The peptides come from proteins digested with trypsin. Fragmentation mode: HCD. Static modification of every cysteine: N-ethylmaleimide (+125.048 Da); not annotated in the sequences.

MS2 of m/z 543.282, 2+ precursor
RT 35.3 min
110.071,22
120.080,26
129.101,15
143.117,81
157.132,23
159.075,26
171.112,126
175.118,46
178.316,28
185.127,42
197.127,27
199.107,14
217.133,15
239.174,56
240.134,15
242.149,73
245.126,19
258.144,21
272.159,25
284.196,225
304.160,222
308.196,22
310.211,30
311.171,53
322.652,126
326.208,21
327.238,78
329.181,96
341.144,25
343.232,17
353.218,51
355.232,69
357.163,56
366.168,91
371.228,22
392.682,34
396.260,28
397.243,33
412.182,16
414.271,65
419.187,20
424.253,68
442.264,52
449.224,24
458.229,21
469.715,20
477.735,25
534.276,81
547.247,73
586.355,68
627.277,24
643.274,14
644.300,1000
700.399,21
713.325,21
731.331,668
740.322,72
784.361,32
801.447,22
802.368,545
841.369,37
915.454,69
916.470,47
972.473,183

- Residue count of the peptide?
  11 amino acid residues.

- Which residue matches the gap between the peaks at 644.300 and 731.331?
  The interval measures 87.031 and matches serine (S), residue mass 87.032.

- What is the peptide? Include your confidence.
  1) LGLASPGADER 99%

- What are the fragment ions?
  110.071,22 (?)
120.080,26 (?)
129.101,15 (?)
143.117,81 (a2)
157.132,23 (internal-LA-CO)
159.075,26 (internal-AS)
171.112,126 (b2)
175.118,46 (y1)
178.316,28 (?)
185.127,42 (internal-LA)
197.127,27 (?)
199.107,14 (?)
217.133,15 (?)
239.174,56 (?)
240.134,15 (?)
242.149,73 (internal-GLA)
245.126,19 (?)
258.144,21 (?)
272.159,25 (internal-LAS)
284.196,225 (b3)
304.160,222 (y2)
308.196,22 (?)
310.211,30 (?)
311.171,53 (?)
322.652,126 (y6 2+)
326.208,21 (?)
327.238,78 (a4)
329.181,96 (internal-GLAS)
341.144,25 (internal-PGAD)
343.232,17 (?)
353.218,51 (?)
355.232,69 (b4)
357.163,56 (y7-H2O 2+)
366.168,91 (y7 2+)
371.228,22 (?)
392.682,34 (y8-H2O 2+)
396.260,28 (?)
397.243,33 (?)
412.182,16 (?)
414.271,65 (a5)
419.187,20 (y3)
424.253,68 (b5-H2O)
442.264,52 (b5)
449.224,24 (y9-H2O 2+)
458.229,21 (y9 2+)
469.715,20 (?)
477.735,25 (y10-H2O 2+)
534.276,81 (prec-H2O 2+)
547.247,73 (y5)
586.355,68 (?)
627.277,24 (y6-NH3)
643.274,14 (?)
644.300,1000 (y6)
700.399,21 (?)
713.325,21 (y7-H2O)
731.331,668 (y7)
740.322,72 (?)
784.361,32 (y8-H2O)
801.447,22 (?)
802.368,545 (y8)
841.369,37 (?)
915.454,69 (y9)
916.470,47 (?)
972.473,183 (y10)
Probably mixed in: GLDTNPTQIK/2 at m/z 543.79, with y5 586.36, y6 700.40, y7 801.45, y8 916.47